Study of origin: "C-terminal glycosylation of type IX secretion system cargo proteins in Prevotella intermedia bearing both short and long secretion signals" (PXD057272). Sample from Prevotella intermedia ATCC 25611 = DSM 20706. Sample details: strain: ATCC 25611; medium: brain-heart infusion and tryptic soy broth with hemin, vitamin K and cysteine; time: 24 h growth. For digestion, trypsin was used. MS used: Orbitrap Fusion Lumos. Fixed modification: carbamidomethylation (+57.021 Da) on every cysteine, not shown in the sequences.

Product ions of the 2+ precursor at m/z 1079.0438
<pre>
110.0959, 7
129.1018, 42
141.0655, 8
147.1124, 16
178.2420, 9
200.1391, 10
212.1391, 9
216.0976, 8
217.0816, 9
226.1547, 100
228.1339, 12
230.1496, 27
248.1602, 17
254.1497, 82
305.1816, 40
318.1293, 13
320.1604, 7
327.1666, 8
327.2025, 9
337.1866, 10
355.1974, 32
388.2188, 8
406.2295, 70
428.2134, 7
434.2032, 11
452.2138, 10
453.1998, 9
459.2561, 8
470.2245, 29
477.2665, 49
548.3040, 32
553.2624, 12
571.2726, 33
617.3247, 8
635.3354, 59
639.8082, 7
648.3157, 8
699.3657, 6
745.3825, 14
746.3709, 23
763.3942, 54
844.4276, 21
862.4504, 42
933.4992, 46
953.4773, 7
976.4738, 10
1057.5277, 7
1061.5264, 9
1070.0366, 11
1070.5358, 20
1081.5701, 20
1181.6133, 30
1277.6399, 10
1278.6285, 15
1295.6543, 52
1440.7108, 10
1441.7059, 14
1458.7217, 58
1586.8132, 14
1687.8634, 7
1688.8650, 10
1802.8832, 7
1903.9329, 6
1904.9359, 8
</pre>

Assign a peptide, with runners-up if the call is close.
[Delta:H(2)C(2)]-NLTDTKYNTFAVQSAATGTK
Match probability: 90%

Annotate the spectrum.
y1-H2O = 129.1018 | b1 = 141.0655 | y1 = 147.1124 | internal-VQ-CO = 200.1391 | internal-NT = 216.0976 | internal-TD = 217.0816 | a2 = 226.1547 | internal-VQ = 228.1339 | y2-H2O = 230.1496 | y2 = 248.1602 | b2 = 254.1497 | y3 = 305.1816 | internal-TDT = 318.1293 | internal-TFA = 320.1604 | a3 = 327.2025 | b3-H2O = 337.1866 | b3 = 355.1974 | y4-H2O = 388.2188 | y4 = 406.2295 | internal-NTFA = 434.2032 | b4-H2O = 452.2138 | b4-NH3 = 453.1998 | y5-H2O = 459.2561 | b4 = 470.2245 | y5 = 477.2665 | y6 = 548.3040 | b5-H2O = 553.2624 | b5 = 571.2726 | y7-H2O = 617.3247 | y7 = 635.3354 | b11-NH3++ = 639.8082 | b11++ = 648.3157 | b6 = 699.3657 | y8-H2O = 745.3825 | y8-NH3 = 746.3709 | y8 = 763.3942 | y16++ = 844.4276 | y10 = 933.4992 | b8 = 976.4738 | p-H2O++ = 1070.0366 | p-NH3++ = 1070.5358 | y12 = 1181.6133 | y13-NH3 = 1278.6285 | y13 = 1295.6543 | y14-H2O = 1440.7108 | y14-NH3 = 1441.7059 | y14 = 1458.7217 | y15 = 1586.8132 | y16 = 1687.8634 | y16 isotope = 1688.8650 | y17 = 1802.8832 | y18 = 1903.9329 | y18 isotope = 1904.9359